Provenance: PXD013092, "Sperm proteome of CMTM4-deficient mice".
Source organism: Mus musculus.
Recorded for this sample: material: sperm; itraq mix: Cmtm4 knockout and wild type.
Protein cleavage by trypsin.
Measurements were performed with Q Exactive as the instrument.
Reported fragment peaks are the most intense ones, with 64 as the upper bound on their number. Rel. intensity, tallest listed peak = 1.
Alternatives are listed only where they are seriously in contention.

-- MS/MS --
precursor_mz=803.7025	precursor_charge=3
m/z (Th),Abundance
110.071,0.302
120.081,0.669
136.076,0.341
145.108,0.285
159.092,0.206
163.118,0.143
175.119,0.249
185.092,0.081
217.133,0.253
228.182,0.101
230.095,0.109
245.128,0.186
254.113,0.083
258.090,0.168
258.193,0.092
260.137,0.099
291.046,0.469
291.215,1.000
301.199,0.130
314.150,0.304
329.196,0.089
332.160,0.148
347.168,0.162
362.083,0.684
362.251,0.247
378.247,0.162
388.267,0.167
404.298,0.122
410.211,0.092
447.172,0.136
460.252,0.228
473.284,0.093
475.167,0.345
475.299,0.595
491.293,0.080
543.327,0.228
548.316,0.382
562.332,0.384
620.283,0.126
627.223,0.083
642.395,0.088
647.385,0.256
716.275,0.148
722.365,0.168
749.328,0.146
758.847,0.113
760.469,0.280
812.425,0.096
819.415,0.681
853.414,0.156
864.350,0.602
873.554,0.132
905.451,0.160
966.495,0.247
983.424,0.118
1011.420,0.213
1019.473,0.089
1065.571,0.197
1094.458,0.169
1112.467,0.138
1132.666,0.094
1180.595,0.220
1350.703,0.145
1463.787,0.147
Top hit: [iTRAQ4plex]-N[Deamidated]SIC[Carbamidomethyl]EDFTPFSFPC[Carbamidomethyl]SPSK[iTRAQ4plex]
Match confidence: very strong, 99%
Mods: an iTRAQ 4-plex tag on the N-terminus, deamidation on N1, carbamidomethylation on C4, carbamidomethylation on C14 and an iTRAQ 4-plex tag on K18
Chemical formula: C101[13C]6H157N23[15N]2O34S2
Cleavages seen: 14 of 17
From protein: Disintegrin and metalloproteinase domain-containing protein 1b (Adam1b, Q8R534)
Protein positions: 622-639
Neutral mass: 2408.086 Da
Fragment assignments: imm(F) 120.08, intact tag 145.11, internal SP 185.09, internal PF-CO 217.13, internal PC[Carbamidomethyl]-CO 230.10, internal PF 245.13, internal PC[Carbamidomethyl] 258.09, b1 260.14, y1 291.22, internal PFS-H2O 314.15, internal PFS 332.16, b2 347.17, y2 378.25, y6++ 410.21, b3 460.25, y3 475.30, y4 562.33, b4 620.28, y5 722.37, b5 749.33, y6 819.42, b6 864.35, a7 983.42, b7 1011.42, b8-H2O 1094.46, b8 1112.47